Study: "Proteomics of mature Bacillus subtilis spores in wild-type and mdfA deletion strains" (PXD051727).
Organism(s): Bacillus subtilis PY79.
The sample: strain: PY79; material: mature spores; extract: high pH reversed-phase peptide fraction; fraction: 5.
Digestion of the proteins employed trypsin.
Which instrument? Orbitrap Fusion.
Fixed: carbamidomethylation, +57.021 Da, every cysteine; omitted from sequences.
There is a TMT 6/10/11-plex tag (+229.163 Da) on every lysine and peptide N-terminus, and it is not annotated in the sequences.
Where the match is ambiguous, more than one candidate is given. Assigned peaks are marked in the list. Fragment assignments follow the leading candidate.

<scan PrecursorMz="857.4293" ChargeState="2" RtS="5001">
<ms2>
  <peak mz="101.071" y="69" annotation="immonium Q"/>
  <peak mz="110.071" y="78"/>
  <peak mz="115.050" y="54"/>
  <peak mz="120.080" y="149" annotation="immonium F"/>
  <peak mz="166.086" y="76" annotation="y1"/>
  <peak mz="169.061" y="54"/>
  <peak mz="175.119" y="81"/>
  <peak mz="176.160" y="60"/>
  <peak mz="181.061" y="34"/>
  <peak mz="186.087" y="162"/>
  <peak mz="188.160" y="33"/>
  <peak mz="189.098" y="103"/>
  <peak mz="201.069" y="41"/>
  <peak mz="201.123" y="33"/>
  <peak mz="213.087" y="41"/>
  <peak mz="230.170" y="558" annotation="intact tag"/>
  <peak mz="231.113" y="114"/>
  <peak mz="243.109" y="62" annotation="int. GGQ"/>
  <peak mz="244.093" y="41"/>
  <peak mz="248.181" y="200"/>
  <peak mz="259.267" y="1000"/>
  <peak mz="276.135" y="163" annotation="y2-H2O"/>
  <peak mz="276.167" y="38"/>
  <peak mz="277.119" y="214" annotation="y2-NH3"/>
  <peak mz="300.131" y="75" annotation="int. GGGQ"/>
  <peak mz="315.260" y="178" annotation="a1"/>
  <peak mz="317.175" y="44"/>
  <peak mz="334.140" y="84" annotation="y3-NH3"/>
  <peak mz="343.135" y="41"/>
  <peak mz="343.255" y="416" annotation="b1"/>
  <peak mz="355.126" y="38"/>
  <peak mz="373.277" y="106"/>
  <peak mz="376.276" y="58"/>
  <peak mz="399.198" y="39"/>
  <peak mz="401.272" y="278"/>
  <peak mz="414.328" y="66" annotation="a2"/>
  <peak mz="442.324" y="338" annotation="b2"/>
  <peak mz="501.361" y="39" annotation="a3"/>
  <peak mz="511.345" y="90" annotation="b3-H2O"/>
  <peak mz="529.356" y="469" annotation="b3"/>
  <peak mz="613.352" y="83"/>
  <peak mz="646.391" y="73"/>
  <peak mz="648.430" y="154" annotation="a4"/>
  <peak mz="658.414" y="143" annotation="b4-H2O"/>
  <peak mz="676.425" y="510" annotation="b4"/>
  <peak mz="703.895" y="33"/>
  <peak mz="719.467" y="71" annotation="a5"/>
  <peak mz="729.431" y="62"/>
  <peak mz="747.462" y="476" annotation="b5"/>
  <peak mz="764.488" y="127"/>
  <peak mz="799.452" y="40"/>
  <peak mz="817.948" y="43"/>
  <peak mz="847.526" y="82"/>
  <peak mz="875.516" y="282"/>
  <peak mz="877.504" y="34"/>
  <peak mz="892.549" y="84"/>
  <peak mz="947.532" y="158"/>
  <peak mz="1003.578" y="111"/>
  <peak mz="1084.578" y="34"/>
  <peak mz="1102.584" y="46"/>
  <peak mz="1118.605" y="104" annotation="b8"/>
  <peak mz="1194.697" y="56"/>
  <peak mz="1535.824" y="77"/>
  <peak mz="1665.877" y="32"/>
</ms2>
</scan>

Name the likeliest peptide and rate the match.
LVSFAEQNMGGGQF
ID confidence: 90%
Other possibilities: LVSFAQQNMGGGQF at M+1 (10%)

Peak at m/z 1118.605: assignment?
That peak, m/z 1118.605, is b8: the first 8 residues (LVSFAEQN), charge 1+.

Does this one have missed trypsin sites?
No missed sites.

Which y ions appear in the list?
y1.

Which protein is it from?
Alpha type acid-soluble spore protein SspA (sspA, A0A0D1LBP7), residues 56 to 69.